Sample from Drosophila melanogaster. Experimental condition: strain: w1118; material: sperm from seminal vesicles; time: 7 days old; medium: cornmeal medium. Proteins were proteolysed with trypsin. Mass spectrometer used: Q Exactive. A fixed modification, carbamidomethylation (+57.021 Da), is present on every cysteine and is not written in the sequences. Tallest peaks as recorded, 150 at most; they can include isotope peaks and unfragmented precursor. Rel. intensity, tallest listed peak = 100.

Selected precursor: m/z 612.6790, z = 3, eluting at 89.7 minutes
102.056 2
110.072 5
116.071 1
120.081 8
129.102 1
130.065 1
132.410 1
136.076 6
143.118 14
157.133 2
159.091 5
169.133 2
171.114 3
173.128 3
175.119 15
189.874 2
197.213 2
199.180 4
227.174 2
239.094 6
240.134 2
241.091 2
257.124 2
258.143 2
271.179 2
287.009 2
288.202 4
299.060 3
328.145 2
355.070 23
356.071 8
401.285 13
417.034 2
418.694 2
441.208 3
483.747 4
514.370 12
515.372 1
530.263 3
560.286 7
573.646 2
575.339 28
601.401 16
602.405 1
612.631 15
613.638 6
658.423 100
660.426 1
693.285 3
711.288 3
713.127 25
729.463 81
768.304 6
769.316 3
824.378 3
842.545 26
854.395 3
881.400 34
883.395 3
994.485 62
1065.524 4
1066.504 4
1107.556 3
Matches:
1. GLEDTHDLLLAGSLLLR, probability 99%
Mods: none
Molecular formula: C81H138N22O26
Mass error: -0.1 ppm
Cleavages seen: 11 of 16
Protein's organism: Drosophila melanogaster
Precursor neutral mass: 1835.015 Da
Residues whose order the peaks leave open: G1-L2, E3-D7
Annotated peaks: immonium E at 102.056, immonium H at 110.072, a2+ at 143.118, b2+ at 171.114, y1+ at 175.119, int(LL-CO) at 199.180, int(LL) at 227.174, int(GSL-H2O) at 240.134, int(GSL) at 258.143, y2-NH3+ at 271.179, y2+ at 288.202, y3+ at 401.285, b8++ at 441.208, y4+ at 514.370, y4+ M+1 at 515.372, y5+ at 601.401, y5+ M+1 at 602.405, y6+ at 658.423, y7+ at 729.463, b7+ at 768.304, y8+ at 842.545, b8+ at 881.400, b9+ at 994.485, b10+ at 1107.556